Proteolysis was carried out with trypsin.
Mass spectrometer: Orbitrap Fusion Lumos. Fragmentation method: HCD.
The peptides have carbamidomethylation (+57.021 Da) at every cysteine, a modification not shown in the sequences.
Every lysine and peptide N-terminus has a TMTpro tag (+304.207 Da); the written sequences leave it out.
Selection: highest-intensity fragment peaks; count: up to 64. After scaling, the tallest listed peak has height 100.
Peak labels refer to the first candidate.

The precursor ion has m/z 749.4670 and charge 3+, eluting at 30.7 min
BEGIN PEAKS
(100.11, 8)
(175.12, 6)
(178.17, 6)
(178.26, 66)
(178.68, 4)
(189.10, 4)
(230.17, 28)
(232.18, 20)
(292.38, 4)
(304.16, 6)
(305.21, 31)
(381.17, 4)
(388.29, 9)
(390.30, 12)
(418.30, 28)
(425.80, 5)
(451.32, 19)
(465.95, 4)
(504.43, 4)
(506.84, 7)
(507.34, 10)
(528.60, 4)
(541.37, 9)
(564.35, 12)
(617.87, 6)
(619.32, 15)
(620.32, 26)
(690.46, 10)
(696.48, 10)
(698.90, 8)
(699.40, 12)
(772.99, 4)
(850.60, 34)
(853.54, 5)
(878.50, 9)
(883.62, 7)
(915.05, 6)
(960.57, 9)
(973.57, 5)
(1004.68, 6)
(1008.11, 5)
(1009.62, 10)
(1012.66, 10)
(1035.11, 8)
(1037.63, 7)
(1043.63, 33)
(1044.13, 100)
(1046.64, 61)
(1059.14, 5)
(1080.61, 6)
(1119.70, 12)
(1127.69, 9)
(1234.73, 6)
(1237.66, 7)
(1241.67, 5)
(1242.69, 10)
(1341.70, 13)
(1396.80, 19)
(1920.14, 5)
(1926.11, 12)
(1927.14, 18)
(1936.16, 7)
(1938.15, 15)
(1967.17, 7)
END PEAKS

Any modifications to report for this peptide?
No, there is none to report.

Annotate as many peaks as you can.
451.32 (y1), 883.62 (y2), 1012.66 (y3), 506.84 (y3^2+), 1127.69 (y4), 564.35 (y4^2+), 1396.80 (y7), 698.90 (y7^2+), 915.05 (y8^2+), 418.30 (b1), 850.60 (b2), 425.80 (b2^2+), 1004.68 (b4), 1119.70 (b5), 1234.73 (b6), 617.87 (b6^2+), 390.30 (a1), 305.21 (tag ion), 699.40 (y7^2+ iso1)

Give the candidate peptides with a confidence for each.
{"IKPGDDEKK": 0.99}

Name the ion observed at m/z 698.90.
The ion y7^2+ accounts for m/z 698.90: the last 7 residues (PGDDEKK), charge 2+.

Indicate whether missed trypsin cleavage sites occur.
1; cleavage was missed after K8.

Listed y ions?
y1, y2, y3, y4, y7 and y8.

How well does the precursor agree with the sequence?
Error +0.2 ppm vs. calculated m/z 749.4669.